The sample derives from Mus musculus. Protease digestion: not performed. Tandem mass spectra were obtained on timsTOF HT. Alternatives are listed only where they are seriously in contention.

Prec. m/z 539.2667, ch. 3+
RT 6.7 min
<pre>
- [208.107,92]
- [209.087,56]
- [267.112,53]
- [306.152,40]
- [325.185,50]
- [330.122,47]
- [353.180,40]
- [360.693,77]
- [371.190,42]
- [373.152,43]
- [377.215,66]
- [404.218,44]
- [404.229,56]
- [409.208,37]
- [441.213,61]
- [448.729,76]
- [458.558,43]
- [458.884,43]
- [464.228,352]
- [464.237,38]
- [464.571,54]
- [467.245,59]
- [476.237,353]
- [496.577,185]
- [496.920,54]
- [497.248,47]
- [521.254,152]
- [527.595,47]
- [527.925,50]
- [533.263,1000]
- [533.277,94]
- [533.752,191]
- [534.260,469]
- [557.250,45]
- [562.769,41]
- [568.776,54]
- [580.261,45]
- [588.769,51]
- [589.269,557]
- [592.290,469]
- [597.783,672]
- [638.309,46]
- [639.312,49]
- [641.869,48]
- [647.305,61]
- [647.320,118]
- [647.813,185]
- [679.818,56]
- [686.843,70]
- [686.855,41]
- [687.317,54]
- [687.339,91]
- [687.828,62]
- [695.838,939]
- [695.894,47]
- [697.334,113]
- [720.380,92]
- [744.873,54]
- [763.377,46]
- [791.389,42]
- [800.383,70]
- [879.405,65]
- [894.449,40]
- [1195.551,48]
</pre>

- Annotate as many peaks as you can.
  521.254: y4
592.290: y5
720.380: y6
360.693: y6^2
404.218: y7^2
894.449: y8
476.237: y9^2
533.752: y10^2
597.783: y11^2
647.320: y12^2
695.838: y13^2
464.228: y13^3
588.769: y11-H2O^2
589.269: y11-NH3^2
638.309: y12-H2O^2
686.843: y13-H2O^2
687.317: y13-NH3^2
208.107: b2-H2O
404.229: b4-H2O
533.277: b5-NH3
647.305: b13-NH3^2
533.263: parent-H2O^3
687.339: y13-H2O^2 M+1

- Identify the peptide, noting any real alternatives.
  QPPVQDGSSKAQSMR
P(correct): 99%